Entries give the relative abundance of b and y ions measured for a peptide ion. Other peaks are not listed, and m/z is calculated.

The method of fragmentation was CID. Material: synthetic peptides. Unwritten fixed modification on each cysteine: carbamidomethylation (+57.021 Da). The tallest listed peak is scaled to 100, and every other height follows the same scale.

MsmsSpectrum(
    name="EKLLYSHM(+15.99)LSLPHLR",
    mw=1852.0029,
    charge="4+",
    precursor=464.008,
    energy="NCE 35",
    mass=[142.425, 174.776, 175.119, 186.118, 212.471, 213.135, 241.482, 242.660, 258.145, 261.661, 279.176, 288.203, 291.161, 318.203, 324.192, 328.188, 340.172, 361.719, 371.229, 373.875, 418.261, 425.262, 436.237, 457.240, 484.313, 491.779, 494.934, 509.755, 522.315, 522.610, 560.304, 560.308, 566.297, 575.327, 603.824, 609.813, 635.399, 647.376, 666.355, 685.356, 722.431, 734.408, 741.898, 783.411, 798.440, 835.515, 871.467, 982.550, 1018.503, 1131.587, 1218.619],
    RelativeIntensity=[1, 1, 4, 1, 1, 7, 7, 2, 2, 63, 1, 18, 1, 5, 1, 2, 1, 5, 4, 34, 24, 24, 36, 100, 4, 31, 1, 2, 77, 77, 18, 18, 4, 4, 23, 3, 8, 2, 7, 41, 7, 1, 7, 1, 6, 2, 1, 1, 1, 1, 1],
    ann=["y3^3+", "y4^3+", "y1", "b3^2+", "y5^3+", "y3^2+", "y6^3+", "b4^2+", "b2", "y4^2+", "y7^3+", "y2", "b7^3+", "y5^2+", "b5^2+", "y8^3+", "b8^3+", "y6^2+", "b3", "y9^3+", "y7^2+", "y3", "b7^2+", "y11^3+", "b4", "y8^2+", "y12^3+", "b8^2+", "y4", "b13^3+", "b14^3+", "y9^2+", "b9^2+", "y14^3+", "y10^2+", "b10^2+", "y5", "b5", "b11^2+", "y11^2+", "y6", "b6", "y12^2+", "b13^2+", "y13^2+", "y7", "b7", "y8", "b8", "b9", "b10"]
)

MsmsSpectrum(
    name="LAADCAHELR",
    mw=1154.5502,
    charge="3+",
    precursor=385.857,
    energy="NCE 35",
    mass=[175.119, 185.128, 209.126, 256.166, 277.656, 288.203, 313.174, 370.163, 371.193, 393.190, 417.246, 434.685, 450.703, 486.222, 491.227, 521.740, 531.223, 554.305, 602.260, 625.342, 785.372, 868.362, 900.399],
    RelativeIntensity=[1, 14, 1, 1, 1, 1, 1, 1, 1, 2, 1, 1, 5, 100, 1, 39, 1, 1, 1, 1, 1, 1, 1],
    ann=["y1", "b2", "y3^2+", "b3", "y4^2+", "y2", "y5^2+", "b7^2+", "b4", "y6^2+", "y3", "b8^2+", "y7^2+", "y8^2+", "b9^2+", "y9^2+", "b5", "y4", "b6", "y5", "y6", "b8", "y7"]
)

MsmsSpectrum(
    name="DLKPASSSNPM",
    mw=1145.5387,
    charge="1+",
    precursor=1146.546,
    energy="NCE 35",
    mass=[357.213, 361.154, 448.186, 454.266, 525.303, 535.218, 612.335, 622.250, 693.287, 699.367, 786.399, 790.340, 900.442, 918.435, 997.495, 1031.519],
    RelativeIntensity=[1, 1, 1, 1, 5, 1, 4, 4, 1, 3, 6, 100, 57, 21, 5, 66],
    ann=["b3", "y3", "y4", "b4", "b5", "y5", "b6", "y6", "y7", "b7", "b8", "y8", "b9", "y9", "b10", "y10"]
)

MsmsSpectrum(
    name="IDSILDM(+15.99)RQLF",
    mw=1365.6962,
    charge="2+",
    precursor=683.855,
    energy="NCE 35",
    mass=[229.118, 279.170, 316.150, 407.229, 413.200, 429.234, 469.742, 480.745, 526.284, 542.318, 544.774, 563.330, 569.800, 601.316, 627.313, 657.345, 710.365, 804.381, 825.392, 938.476, 960.482, 1051.560, 1088.541, 1138.593, 1201.625, 1253.620],
    RelativeIntensity=[3, 10, 8, 1, 1, 13, 3, 1, 5, 7, 45, 11, 15, 100, 3, 7, 17, 3, 49, 42, 5, 4, 34, 6, 3, 1],
    ann=["b2", "y2", "b3", "y3", "y6^2+", "b4", "y7^2+", "b8^2+", "y8^2+", "b5", "b9^2+", "y4", "y9^2+", "b10^2+", "y10^2+", "b6", "y5", "b7", "y6", "y7", "b8", "y8", "b9", "y9", "b10", "y10"]
)

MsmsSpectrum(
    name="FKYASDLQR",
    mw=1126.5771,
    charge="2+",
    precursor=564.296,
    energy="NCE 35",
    mass=[175.119, 266.148, 276.171, 299.155, 303.178, 309.664, 345.182, 356.669, 413.211, 416.262, 426.714, 439.234, 477.240, 490.762, 510.271, 531.289, 597.303, 618.321, 689.358, 712.330, 825.414, 852.421, 953.473, 980.516],
    RelativeIntensity=[1, 1, 24, 1, 2, 1, 1, 1, 1, 10, 1, 12, 1, 10, 6, 5, 1, 13, 29, 6, 1, 100, 2, 1],
    ann=["y1", "y4^2+", "b2", "b5^2+", "y2", "y5^2+", "y6^2+", "b6^2+", "b7^2+", "y3", "y7^2+", "b3", "b8^2+", "y8^2+", "b4", "y4", "b5", "y5", "y6", "b6", "b7", "y7", "b8", "y8"]
)

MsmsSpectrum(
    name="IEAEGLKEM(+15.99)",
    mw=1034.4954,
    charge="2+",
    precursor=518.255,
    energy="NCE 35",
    mass=[166.053, 243.134, 295.096, 297.152, 314.171, 361.673, 371.211, 397.192, 423.191, 435.732, 443.214, 461.713, 500.235, 536.275, 593.296, 613.319, 722.339, 741.414, 793.376, 870.457, 922.419],
    RelativeIntensity=[2, 44, 2, 1, 11, 1, 1, 5, 22, 1, 15, 2, 12, 8, 42, 9, 19, 2, 100, 4, 5],
    ann=["y1", "b2", "y2", "y5^2+", "b3", "y6^2+", "b7^2+", "y7^2+", "y3", "b8^2+", "b4", "y8^2+", "b5", "y4", "y5", "b6", "y6", "b7", "y7", "b8", "y8"]
)

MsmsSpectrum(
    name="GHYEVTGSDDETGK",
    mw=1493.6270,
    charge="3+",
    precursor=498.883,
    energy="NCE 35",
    mass=[147.113, 195.088, 204.134, 244.100, 275.129, 293.635, 305.182, 332.643, 344.158, 358.151, 372.669, 376.159, 404.670, 416.185, 434.225, 455.193, 473.699, 487.194, 531.212, 549.251, 569.249, 586.262, 595.733, 646.257, 650.781, 664.278, 674.768, 687.310, 719.310, 744.331, 751.310, 808.332, 831.363, 909.380, 946.390],
    RelativeIntensity=[1, 2, 3, 1, 1, 4, 4, 2, 45, 1, 12, 8, 42, 25, 4, 24, 14, 100, 5, 15, 1, 36, 4, 10, 1, 21, 3, 33, 1, 5, 13, 25, 1, 3, 1],
    ann=["y1", "b2", "y2", "b4^2+", "y5^2+", "b5^2+", "y3", "y6^2+", "b6^2+", "b3", "b7^2+", "y7^2+", "y8^2+", "b8^2+", "y4", "y9^2+", "b9^2+", "b4", "b10^2+", "y5", "y11^2+", "b5", "b11^2+", "b12^2+", "y12^2+", "y6", "b13^2+", "b6", "y13^2+", "b7", "y7", "y8", "b8", "y9", "b9"]
)

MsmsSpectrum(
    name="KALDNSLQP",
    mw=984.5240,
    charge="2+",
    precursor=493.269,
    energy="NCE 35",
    mass=[200.139, 244.129, 313.223, 315.166, 357.213, 371.708, 428.250, 435.738, 444.245, 542.293, 558.288, 629.325, 673.315, 742.409, 786.399, 857.436, 870.468],
    RelativeIntensity=[2, 5, 3, 1, 9, 7, 8, 45, 7, 4, 2, 6, 11, 19, 1, 5, 100],
    ann=["b2", "y2", "b3", "b6^2+", "y3", "b7^2+", "b4", "b8^2+", "y4", "b5", "y5", "b6", "y6", "b7", "y7", "y8", "b8"]
)

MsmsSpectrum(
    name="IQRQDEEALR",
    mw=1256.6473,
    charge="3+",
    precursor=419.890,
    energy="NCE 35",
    mass=[144.605, 175.119, 180.124, 199.629, 242.150, 244.645, 263.658, 288.203, 309.166, 321.172, 359.240, 366.680, 385.693, 398.251, 430.709, 450.215, 485.733, 488.283, 508.760, 526.310, 542.275, 572.789, 617.325, 641.337, 732.352, 770.379, 860.411, 899.422, 970.459],
    RelativeIntensity=[1, 5, 1, 1, 9, 1, 2, 8, 1, 23, 26, 1, 14, 6, 1, 11, 2, 31, 64, 3, 1, 100, 12, 4, 3, 2, 1, 1, 1],
    ann=["y2^2+", "y1", "y3^2+", "b3^2+", "b2", "y4^2+", "b4^2+", "y2", "y5^2+", "b5^2+", "y3", "y6^2+", "b6^2+", "b3", "y7^2+", "b7^2+", "b8^2+", "y4", "y8^2+", "b4", "b9^2+", "y9^2+", "y5", "b5", "y6", "b6", "y7", "b7", "b8"]
)

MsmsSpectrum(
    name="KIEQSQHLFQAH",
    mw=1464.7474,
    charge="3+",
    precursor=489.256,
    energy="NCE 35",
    mass=[156.077, 178.090, 186.118, 227.114, 242.186, 250.147, 293.663, 308.166, 355.172, 357.693, 371.229, 376.696, 426.222, 440.725, 482.764, 499.287, 502.241, 548.270, 556.298, 586.320, 612.791, 615.325, 620.328, 655.846, 669.333, 714.378, 752.384, 851.437, 880.442, 964.521, 967.474, 1095.533, 1111.589, 1224.576],
    RelativeIntensity=[28, 1, 1, 12, 3, 1, 1, 2, 5, 1, 7, 31, 62, 1, 10, 4, 56, 14, 8, 5, 55, 43, 33, 43, 100, 17, 16, 9, 1, 2, 4, 1, 4, 1],
    ann=["y1", "y3^2+", "b3^2+", "y2", "b2", "b4^2+", "b5^2+", "y5^2+", "y3", "b6^2+", "b3", "y6^2+", "b7^2+", "y7^2+", "b8^2+", "b4", "y4", "y9^2+", "b9^2+", "b5", "y10^2+", "y5", "b10^2+", "b11^2+", "y11^2+", "b6", "y6", "b7", "y7", "b8", "y8", "y9", "b9", "y10"]
)

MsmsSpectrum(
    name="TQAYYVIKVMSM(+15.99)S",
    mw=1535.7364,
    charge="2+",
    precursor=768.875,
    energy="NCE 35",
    mass=[230.114, 253.085, 301.151, 340.117, 406.206, 455.740, 464.214, 471.158, 484.266, 537.272, 570.226, 599.320, 627.277, 642.836, 654.322, 698.321, 716.354, 718.352, 726.346, 811.405, 839.430, 910.474, 967.525, 1066.593, 1073.537, 1197.634, 1236.600, 1284.666, 1307.637, 1431.701],
    RelativeIntensity=[8, 6, 17, 42, 1, 1, 16, 16, 2, 2, 23, 8, 17, 8, 6, 89, 20, 6, 36, 70, 39, 52, 13, 34, 54, 100, 23, 20, 34, 1],
    ann=["b2", "y2", "b3", "y3", "y7^2+", "y8^2+", "b4", "y4", "b8^2+", "y9^2+", "y5", "b10^2+", "b5", "b11^2+", "y11^2+", "y6", "b12^2+", "y12^2+", "b6", "y7", "b7", "y8", "b8", "b9", "y9", "b10", "y10", "b11", "y11", "b12"]
)

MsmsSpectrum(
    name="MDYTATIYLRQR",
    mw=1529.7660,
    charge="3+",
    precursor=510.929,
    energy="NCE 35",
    mass=[152.092, 175.119, 230.143, 247.075, 286.685, 303.178, 368.217, 410.138, 424.759, 459.279, 475.283, 510.801, 561.325, 582.223, 614.805, 642.857, 678.834, 683.271, 700.370, 735.426, 796.355, 848.510, 949.558, 959.418, 1072.502, 1228.603],
    RelativeIntensity=[1, 1, 1, 12, 1, 1, 1, 4, 2, 1, 6, 1, 17, 1, 1, 100, 1, 1, 90, 1, 1, 1, 1, 1, 1, 1],
    ann=["y2^2+", "y1", "y3^2+", "b2", "y4^2+", "y2", "y5^2+", "b3", "y6^2+", "y3", "y7^2+", "y8^2+", "y9^2+", "b5", "b10^2+", "y10^2+", "b11^2+", "b6", "y11^2+", "y5", "b7", "y6", "y7", "b8", "b9", "b10"]
)

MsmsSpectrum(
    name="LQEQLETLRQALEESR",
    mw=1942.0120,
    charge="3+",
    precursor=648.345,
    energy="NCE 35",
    mass=[242.150, 262.151, 352.682, 371.193, 391.194, 494.762, 499.251, 520.236, 551.304, 556.309, 601.828, 612.335, 620.338, 633.320, 655.857, 666.349, 704.357, 712.399, 722.891, 741.378, 776.920, 786.921, 832.416, 841.441, 842.425, 851.442, 884.957, 915.471, 955.509, 988.517, 1111.611, 1239.669, 1310.706, 1423.790],
    RelativeIntensity=[7, 2, 1, 2, 1, 2, 1, 3, 1, 3, 7, 2, 2, 5, 1, 12, 2, 2, 9, 1, 1, 15, 2, 1, 7, 100, 1, 4, 1, 1, 1, 1, 1, 1],
    ann=["b2", "y2", "y6^2+", "b3", "y3", "y8^2+", "b4", "y4", "y9^2+", "b9^2+", "y10^2+", "b5", "b10^2+", "y5", "b11^2+", "y11^2+", "y6", "b12^2+", "y12^2+", "b6", "b13^2+", "y13^2+", "y7", "b14^2+", "b7", "y14^2+", "b15^2+", "y15^2+", "b8", "y8", "b9", "b10", "b11", "b12"]
)